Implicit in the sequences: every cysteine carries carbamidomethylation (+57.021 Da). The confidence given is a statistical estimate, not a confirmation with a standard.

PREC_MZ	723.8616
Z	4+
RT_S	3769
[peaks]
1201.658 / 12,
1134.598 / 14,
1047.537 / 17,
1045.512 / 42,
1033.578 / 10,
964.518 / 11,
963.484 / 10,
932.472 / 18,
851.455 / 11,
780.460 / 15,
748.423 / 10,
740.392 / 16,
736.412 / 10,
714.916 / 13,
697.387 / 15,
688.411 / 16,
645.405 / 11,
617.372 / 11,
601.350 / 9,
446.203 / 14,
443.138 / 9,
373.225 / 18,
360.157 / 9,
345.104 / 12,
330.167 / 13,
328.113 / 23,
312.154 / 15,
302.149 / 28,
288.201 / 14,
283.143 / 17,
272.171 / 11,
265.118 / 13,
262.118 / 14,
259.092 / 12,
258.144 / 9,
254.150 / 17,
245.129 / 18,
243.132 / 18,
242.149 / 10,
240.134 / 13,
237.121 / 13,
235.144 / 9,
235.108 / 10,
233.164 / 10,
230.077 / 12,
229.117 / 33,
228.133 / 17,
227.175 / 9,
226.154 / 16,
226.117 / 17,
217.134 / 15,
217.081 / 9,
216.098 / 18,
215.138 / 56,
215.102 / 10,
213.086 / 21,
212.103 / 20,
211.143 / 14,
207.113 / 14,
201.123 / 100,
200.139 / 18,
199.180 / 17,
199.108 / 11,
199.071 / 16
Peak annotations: no assignments
Top hit: no confident match

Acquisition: enzyme=trypsin. Method used for fragmentation: HCD.